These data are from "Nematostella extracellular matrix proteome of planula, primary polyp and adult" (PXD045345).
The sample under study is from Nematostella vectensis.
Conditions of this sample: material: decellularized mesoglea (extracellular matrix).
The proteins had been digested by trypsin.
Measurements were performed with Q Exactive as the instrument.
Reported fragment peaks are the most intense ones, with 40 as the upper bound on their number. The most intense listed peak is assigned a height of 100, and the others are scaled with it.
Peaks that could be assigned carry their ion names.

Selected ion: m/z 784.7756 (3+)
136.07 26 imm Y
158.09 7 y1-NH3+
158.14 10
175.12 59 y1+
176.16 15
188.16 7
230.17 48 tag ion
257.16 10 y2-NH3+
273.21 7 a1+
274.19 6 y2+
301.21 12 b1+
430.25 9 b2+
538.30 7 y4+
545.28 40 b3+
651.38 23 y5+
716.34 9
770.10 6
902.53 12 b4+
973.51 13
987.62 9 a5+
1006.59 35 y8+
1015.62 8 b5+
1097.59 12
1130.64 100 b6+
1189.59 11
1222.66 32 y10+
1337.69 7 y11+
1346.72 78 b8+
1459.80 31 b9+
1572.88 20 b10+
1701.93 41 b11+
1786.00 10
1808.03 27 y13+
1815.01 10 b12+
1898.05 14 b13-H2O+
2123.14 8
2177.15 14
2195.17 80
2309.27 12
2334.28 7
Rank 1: (+229.16)-AEDK(+229.16)LDTDLLELTYVR [very high, 99%]
Modified residues: a TMT 6/10/11-plex tag on the N-terminus and a TMT 6/10/11-plex tag on K4
Calculated mass: 2351.2990 Da
Precursor mass error: +2.5 ppm
Backbone bonds with an ion: 13 of 15
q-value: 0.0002
From protein: PLC-beta PH domain-containing protein (NEMVEDRAFT_v1g203678, A7RXP5)
Protein positions: 54-69
Observed mass: 2351.305 Da